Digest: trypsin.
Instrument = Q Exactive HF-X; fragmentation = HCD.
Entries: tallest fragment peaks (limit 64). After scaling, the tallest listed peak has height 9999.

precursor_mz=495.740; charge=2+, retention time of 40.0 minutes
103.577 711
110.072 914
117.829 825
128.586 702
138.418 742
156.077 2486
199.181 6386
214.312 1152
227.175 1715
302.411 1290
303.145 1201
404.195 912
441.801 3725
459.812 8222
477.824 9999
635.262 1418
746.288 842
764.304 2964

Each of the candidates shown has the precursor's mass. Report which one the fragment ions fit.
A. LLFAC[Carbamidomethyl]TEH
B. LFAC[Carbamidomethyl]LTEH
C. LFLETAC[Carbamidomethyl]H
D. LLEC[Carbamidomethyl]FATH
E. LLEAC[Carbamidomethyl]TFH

LLEAC[Carbamidomethyl]TFH, choice E.

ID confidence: firm, 99%
Fragment assignments: 110.07: imm(H), 156.08: y1+, 199.18: a2+, 227.18: b2+, 303.15: y2+, 404.20: y3+, 635.26: y5+, 746.29: y6-H2O+, 764.30: y6+